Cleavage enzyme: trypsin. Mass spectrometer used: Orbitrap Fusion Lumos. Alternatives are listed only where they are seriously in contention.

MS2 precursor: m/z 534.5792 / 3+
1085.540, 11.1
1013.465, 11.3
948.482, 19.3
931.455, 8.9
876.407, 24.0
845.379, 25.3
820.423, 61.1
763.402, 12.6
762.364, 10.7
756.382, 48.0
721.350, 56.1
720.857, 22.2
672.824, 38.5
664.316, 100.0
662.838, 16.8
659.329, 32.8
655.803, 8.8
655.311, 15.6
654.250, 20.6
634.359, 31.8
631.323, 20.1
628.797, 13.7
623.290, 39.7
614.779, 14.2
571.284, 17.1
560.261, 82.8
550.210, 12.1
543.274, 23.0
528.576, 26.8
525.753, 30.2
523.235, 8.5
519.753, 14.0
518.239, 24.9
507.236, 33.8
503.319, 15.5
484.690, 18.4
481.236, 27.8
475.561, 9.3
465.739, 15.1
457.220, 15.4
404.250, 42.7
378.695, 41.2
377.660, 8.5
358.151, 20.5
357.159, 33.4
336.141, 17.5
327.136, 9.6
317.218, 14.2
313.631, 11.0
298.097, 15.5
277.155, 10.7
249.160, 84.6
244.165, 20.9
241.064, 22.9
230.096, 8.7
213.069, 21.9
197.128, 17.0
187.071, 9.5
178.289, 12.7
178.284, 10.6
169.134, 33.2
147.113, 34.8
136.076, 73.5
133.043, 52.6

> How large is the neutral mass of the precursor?
1600.716 Da, obtained as 3 × (m/z − 1.00728).

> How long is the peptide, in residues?
14 residues in total.

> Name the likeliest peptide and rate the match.
  C[Carbamidomethyl]PVC[Carbamidomethyl]HQGEMVSGIK - 0.99

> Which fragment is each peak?
133.043 is a1, 147.113 is y1, 169.134 is internal-PV-CO, 187.071 is internal-GE, 197.128 is internal-PV, 230.096 is a2, 298.097 is internal-C[Carbamidomethyl]H, 317.218 is y3, 357.159 is b3, 404.250 is y4, 465.739 is y9-H2O^2+, 481.236 is y13^3+, 484.690 is b8^2+, 503.319 is y5, 528.576 is precursor-H2O^3+, 543.274 is y10^2+, 550.210 is b9^2+, 614.779 is y11-NH3^2+, 623.290 is y11^2+, 634.359 is y6, 654.250 is b5, 664.316 is y12-NH3^2+, 672.824 is y12^2+, 721.350 is y13^2+, 763.402 is y7, 820.423 is y8, 931.455 is y9-NH3, 948.482 is y9, 1085.540 is y10